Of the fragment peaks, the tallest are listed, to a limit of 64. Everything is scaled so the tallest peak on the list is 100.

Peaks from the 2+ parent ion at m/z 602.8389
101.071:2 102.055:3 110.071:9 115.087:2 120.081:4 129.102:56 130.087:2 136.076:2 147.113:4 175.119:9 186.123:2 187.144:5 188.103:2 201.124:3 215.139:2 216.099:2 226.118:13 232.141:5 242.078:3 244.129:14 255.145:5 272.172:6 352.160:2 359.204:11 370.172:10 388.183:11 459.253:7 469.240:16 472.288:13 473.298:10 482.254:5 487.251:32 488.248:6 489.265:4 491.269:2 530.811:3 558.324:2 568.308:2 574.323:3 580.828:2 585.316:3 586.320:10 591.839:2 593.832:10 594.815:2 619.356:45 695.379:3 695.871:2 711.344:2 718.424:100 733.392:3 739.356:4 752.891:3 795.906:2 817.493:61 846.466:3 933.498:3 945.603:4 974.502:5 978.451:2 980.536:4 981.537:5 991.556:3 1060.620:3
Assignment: GSDKVVFLSPR - secure
Mods: none
Elemental formula: C54H89N15O16
Calculated mass: 1203.6612 Da
Error: +1.7 ppm
Matched intensity: 69%
Backbone bonds with an ion: 10 of 10
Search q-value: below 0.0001
Source protein: Glycosyl transferase group 1 (Amuc_2082, B2UPC0)
Organism: Akkermansia muciniphila
Precursor neutral mass: 1203.663 Da
Residues the ladder does not order: none
Peak labels: y6 718.424; y7 817.493; y5 619.356; b5 487.251; b5-H2O 469.240; b5(2+) 244.129; y4 472.288; y3 359.204; b4 388.183; b6 586.320; p-H2O(2+) 593.832; b4-H2O 370.172; y8(2+) 473.298; y1 175.119; a5 459.253; y2 272.172; y2-NH3 255.145; Imm-F 120.081; b3-H2O 242.078; y10(2+) 574.323; y9(2+) 530.811; y9 1060.620; b8 846.466; LS internal 201.124; b9 933.498; b7 733.392; b6-H2O 568.308; a6 558.324

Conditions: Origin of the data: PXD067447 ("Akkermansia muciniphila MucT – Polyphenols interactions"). The sample derives from Akkermansia muciniphila ATCC BAA-835. Sample details: strain: MucT (ATCC BAA-835); material: cells; medium: basal medium; treatment: vehicle control; time: 12 h. Proteolytic enzyme: trypsin. The measurements used Orbitrap Exploris 480 as the mass spectrometer and HCD for fragmentation.